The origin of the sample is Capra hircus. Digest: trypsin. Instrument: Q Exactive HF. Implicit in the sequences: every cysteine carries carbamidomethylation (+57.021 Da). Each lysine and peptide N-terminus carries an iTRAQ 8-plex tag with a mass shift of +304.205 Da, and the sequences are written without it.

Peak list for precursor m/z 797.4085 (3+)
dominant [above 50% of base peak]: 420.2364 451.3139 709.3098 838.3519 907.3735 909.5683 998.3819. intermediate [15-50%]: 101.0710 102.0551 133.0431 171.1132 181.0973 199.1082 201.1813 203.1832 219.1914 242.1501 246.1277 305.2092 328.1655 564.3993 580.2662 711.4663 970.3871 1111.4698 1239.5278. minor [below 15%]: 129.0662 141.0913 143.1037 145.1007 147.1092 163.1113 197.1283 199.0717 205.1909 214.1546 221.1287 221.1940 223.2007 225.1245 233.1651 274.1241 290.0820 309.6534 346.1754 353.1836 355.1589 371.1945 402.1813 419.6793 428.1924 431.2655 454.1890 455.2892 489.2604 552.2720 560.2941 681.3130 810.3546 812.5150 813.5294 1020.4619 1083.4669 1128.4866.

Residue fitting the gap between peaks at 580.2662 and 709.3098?
The residue matching the gap of 129.0436 is glutamate (E), residue mass 129.0426.

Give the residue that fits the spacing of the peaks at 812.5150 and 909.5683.
A gap of 97.0533 fits proline (P), residue mass 97.0528.

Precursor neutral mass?
Computed: 2389.204 Da. Method: (m/z − 1.00728) × 3.

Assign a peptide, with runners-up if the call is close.
DCEECIQLEPTFIK (99%)

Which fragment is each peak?
451.3139: y1+
564.3993: y2+
711.4663: y3+
812.5150: y4+
909.5683: y5+
455.2892: y5++
420.2364: b1+
580.2662: b2+
709.3098: b3+
838.3519: b4+
998.3819: b5+
1111.4698: b6+
1239.5278: b7+
552.2720: a2+
681.3130: a3+
810.3546: a4+
970.3871: a5+
1083.4669: a6+
171.1132: internal-PT-CO
181.0973: internal-PT-H2O
199.1082: internal-PT
214.1546: internal-IQ-CO
242.1501: internal-IQ
290.0820: internal-CE
328.1655: internal-PTF-H2O
346.1754: internal-PTF
402.1813: internal-CIQ
101.0710: Imm-Q
102.0551: Imm-E
133.0431: Imm-C(cam)
305.2092: intact tag

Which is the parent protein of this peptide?
Stress-induced-phosphoprotein 1 (STIP1, A0A452E5N4), residues 416 to 429 (other genes whose proteins hold it: 4).

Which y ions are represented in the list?
y1, y2, y3, y4 and y5.

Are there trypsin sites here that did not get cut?
Missed cleavages: none.

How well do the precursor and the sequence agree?
Theory gives m/z 797.4112; the error is then -3.4 ppm.